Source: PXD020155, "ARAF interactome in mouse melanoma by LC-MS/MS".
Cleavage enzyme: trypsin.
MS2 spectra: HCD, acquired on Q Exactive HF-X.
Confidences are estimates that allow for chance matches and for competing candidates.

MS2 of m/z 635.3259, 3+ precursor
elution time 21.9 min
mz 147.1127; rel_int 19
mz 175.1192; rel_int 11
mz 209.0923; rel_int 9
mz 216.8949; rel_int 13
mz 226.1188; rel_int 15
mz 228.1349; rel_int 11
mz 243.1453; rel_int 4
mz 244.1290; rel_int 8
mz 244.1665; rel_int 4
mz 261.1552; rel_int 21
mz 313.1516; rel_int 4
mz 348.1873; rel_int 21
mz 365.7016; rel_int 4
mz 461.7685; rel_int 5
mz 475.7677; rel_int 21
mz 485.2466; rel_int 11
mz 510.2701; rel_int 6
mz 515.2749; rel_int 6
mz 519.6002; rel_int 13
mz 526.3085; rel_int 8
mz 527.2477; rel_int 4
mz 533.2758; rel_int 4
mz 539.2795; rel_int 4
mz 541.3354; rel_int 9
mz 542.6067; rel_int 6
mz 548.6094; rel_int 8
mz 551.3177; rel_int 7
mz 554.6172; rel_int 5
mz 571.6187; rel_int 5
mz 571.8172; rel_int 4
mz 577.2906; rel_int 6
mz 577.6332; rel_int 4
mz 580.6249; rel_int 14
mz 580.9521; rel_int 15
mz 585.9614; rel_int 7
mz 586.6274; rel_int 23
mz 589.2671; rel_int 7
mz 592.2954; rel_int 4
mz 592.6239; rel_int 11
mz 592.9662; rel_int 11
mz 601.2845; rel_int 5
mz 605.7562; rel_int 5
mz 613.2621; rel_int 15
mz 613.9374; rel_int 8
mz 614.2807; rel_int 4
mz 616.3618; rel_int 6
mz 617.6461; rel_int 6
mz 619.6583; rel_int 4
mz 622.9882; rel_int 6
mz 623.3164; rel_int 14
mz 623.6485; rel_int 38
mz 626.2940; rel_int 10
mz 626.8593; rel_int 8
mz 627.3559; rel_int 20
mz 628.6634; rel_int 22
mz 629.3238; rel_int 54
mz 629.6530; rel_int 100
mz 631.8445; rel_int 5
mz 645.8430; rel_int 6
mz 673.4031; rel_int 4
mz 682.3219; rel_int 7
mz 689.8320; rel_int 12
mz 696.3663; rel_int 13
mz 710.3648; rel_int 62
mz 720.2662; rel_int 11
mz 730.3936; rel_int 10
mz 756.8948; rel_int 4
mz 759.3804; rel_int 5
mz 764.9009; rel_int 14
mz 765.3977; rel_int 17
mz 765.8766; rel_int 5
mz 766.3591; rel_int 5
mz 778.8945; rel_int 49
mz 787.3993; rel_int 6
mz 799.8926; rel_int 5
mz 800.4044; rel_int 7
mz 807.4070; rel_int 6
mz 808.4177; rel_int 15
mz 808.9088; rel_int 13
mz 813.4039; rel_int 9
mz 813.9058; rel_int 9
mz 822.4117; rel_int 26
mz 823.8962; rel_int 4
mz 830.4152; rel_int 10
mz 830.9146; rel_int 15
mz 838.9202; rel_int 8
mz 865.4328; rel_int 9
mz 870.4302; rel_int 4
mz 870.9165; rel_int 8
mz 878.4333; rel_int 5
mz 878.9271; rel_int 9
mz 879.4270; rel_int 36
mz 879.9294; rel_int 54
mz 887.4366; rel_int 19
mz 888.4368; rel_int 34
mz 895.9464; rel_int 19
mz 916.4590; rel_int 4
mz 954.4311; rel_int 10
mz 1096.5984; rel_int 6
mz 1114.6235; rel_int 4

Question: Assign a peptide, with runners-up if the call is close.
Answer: INAARPGGGRPGWEHSNK - firm, 99%

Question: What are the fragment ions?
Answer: y1 147.1127, y2 261.1552, y3 348.1873, y4 485.2466, y13++ 689.8320, y16++ 838.9202, y17++ 895.9464, b2 228.1349, b5 526.3085, b10++ 475.7677, b13++ 645.8430, b14++ 710.3648, b15++ 778.8945, b16++ 822.4117, b17++ 879.4270, y2-H2O 243.1453, y2-NH3 244.1290, y16-NH3++ 830.4152, y17-NH3++ 887.4366, b16-H2O++ 813.4039, b17-H2O++ 870.4302, b17-NH3++ 870.9165, p-H2O+++ 629.3238, p-NH3+++ 629.6530, b16-H2O++ iso1 813.9058, y16-NH3++ iso1 830.9146, b17++ iso1 879.9294